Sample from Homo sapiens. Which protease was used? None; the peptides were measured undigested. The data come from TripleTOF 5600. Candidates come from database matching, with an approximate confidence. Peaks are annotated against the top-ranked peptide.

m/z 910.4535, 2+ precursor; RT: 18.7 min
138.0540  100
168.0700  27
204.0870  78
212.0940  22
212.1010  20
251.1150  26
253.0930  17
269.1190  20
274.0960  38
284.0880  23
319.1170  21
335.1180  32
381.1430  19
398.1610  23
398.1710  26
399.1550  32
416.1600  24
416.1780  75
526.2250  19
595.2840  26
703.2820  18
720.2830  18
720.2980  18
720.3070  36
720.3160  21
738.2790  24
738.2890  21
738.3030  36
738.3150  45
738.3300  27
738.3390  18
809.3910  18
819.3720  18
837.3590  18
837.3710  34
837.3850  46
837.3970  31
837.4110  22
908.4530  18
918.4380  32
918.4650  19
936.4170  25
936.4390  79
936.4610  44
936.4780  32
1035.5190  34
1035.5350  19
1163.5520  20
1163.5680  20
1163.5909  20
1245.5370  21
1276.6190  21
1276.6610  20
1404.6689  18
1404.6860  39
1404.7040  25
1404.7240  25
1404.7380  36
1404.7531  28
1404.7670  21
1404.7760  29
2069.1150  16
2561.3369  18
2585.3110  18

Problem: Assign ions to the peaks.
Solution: 936.4390 b8, 416.1780 y4, 738.3030 b6, 837.3710 b7, 1035.5190 b9, 399.1550 y4-NH3, 918.4380 b8-H2O, 398.1710 y4-H2O, 1404.7040 b12, 837.4110 y15-NH3++, 269.1190 internal PNG, 1163.5680 b10, 1276.6610 b11, 526.2250 y5-H2O, 819.3720 b7-H2O, 908.4530 a8, 720.2980 b6-H2O

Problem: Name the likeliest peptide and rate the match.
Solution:
1. EINEHDVVVQLQPNGE (confidence 99%)

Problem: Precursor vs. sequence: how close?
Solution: Calculation gives m/z 910.4447, hence an error of +9.7 ppm.

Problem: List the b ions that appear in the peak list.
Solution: b6, b7, b8, b9, b10, b11 and b12.

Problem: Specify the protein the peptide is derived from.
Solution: E3 ubiquitin-protein ligase RNF13 (RNF13, O43567), residues 357 to 372.

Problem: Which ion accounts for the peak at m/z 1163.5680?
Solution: Identity of m/z 1163.5680: b10 - the first 10 residues (EINEHDVVVQ), charge 1+.